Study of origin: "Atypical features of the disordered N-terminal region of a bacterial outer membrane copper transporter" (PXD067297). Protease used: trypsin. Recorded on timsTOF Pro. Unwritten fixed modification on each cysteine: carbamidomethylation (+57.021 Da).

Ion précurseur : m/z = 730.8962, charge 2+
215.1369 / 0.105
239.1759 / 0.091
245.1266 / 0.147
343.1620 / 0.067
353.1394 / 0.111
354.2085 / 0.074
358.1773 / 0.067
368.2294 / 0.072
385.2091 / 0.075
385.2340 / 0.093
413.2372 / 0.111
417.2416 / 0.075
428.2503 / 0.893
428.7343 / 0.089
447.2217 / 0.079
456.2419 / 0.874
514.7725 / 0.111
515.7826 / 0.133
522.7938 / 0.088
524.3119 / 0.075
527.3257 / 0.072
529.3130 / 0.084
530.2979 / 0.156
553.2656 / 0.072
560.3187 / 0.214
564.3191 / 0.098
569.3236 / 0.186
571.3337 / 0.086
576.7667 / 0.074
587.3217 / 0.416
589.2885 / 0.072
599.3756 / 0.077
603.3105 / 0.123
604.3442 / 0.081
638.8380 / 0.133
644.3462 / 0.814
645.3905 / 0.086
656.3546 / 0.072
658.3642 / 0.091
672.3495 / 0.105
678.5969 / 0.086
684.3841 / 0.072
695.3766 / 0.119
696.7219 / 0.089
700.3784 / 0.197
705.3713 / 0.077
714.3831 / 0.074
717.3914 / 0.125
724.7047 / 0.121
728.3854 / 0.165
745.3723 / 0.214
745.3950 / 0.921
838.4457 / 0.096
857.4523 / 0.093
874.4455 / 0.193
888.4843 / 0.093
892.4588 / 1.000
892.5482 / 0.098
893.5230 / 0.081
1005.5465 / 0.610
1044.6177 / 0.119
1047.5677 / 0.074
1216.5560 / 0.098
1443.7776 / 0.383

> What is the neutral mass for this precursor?
(m/z − 1.00728) × 2 = 1459.778 Da.

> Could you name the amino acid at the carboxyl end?
R = arginine.

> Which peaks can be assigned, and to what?
530.2979 → y5
587.3217 → y6
644.3462 → y7
745.3950 → y8
892.4588 → y9
1005.5465 → y10
638.8380 → y13++
695.3766 → y14++
456.2419 → b5
569.3236 → b6
874.4455 → y9-H2O
428.2503 → a5
385.2091 → internal-LDGV

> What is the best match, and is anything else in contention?
ALDGVLFTGGVQAGR
Match confidence: very strong, 99%

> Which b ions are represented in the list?
b5 and b6.

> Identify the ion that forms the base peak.
m/z 892.4588 corresponds to y9, i.e. the last 9 residues (FTGGVQAGR), charge 1+.

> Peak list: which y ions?
y5, y6, y7, y8, y9, y10, y13 and y14.

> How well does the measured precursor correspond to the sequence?
The calculated m/z is 730.8964, so the error is -0.3 ppm.